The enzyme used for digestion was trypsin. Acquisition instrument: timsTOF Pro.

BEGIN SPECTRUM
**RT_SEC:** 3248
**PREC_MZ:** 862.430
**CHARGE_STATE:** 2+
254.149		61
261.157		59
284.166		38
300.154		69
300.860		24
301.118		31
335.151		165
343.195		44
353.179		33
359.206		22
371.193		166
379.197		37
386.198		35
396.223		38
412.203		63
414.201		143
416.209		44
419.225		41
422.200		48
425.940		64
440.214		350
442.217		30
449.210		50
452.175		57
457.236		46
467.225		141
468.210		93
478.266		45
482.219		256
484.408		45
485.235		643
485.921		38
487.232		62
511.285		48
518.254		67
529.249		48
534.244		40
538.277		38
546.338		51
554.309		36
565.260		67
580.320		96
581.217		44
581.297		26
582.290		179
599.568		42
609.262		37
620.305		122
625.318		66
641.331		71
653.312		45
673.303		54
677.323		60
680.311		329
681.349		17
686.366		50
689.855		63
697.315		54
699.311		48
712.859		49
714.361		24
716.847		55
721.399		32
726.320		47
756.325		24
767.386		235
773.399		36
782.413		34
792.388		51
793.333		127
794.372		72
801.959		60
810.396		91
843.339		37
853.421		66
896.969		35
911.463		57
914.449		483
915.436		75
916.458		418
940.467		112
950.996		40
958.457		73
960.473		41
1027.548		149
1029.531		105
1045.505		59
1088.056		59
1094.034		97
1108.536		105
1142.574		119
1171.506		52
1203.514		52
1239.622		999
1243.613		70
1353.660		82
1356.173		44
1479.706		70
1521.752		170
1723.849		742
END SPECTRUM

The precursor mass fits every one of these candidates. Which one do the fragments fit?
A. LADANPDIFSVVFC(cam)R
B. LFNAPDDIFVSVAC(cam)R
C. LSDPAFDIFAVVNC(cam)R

Which one? A, LADANPDIFSVVFC(cam)R. Match counts for b and y ions: 18 for A, 2 for B and 1 for C.

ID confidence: almost certain, 99%
Fragment assignments:
300.154 b3
335.151 y2
343.195 a4
353.179 b4-H2O
371.193 b4
440.214 int(NPDI)
449.210 y7-NH3²⁺
467.225 b5-H2O
468.210 b5-NH3
482.219 y3
485.235 b5
565.260 b6-NH3
581.297 y4
582.290 b6
620.305 y10²⁺
677.323 y11²⁺
697.315 b7
712.859 y12²⁺
767.386 y6
792.388 b8-H2O
810.396 b8
853.421 p-H2O²⁺
914.449 y7
1027.548 y8
1142.574 y9
1239.622 y10
1353.660 y11
1723.849 p